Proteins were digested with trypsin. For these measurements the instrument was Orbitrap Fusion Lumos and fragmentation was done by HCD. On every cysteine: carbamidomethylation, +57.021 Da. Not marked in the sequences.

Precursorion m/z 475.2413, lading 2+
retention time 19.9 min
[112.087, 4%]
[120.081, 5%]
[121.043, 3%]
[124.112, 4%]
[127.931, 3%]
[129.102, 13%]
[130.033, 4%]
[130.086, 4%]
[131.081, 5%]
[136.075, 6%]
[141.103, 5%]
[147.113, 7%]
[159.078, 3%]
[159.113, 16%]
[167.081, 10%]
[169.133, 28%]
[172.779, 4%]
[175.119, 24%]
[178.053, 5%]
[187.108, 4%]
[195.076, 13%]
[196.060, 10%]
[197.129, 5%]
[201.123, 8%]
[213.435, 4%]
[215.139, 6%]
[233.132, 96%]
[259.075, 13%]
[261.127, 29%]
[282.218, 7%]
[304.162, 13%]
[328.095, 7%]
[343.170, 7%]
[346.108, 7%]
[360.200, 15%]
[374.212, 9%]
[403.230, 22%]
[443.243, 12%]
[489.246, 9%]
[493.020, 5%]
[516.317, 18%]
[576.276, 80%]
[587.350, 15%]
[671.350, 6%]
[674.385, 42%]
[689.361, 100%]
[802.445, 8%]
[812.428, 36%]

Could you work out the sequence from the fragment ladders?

Neutral precursor mass: 948.468 Da, from m/z 475.2413 at charge 2+.

Series: y; read from: C-terminus; start: water plus a proton (19.018):
y1 175.119: +156.101 = R
y3 360.200: +185.081 = tentatively A + N, or G + Q, order unknown
y4 489.246: +129.046 = E
y5 576.276: +87.030 = S
y6 689.361: +113.085 = L/I
y7 802.445: +113.084 = L/I
Intact peptide (MH+) less the final y ion: 147.03 = M(+15.99)

The b ions, taken from the N-terminus, build up from a proton (1.007):
b2 261.127: +260.120 = tentatively L/I + M(+15.99), or P + Y, order unknown
b3 374.212: +113.085 = L/I

Together the steps give M[Oxidation]LLSE<185.081>R, with each open stretch written as its mass. Leu and Ile weigh the same, so both are written L.

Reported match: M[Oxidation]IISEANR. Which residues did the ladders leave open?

185.081: AN, 185.080 by calculation
The peptide's calculated mass is 948.470 Da.

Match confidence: near certain
Fragment matches: y6 at 689.361; a2 at 233.132; y5 at 576.276; b2 at 261.127; y1 at 175.119; y3 at 360.200; precursor-64^2+ at 443.243; y4 at 489.246; b3 at 374.212; int IS at 201.123; y7 at 802.445; y3-17 at 343.170; y6-18 at 671.350; b2-64 at 197.129; imm. R-17 at 112.087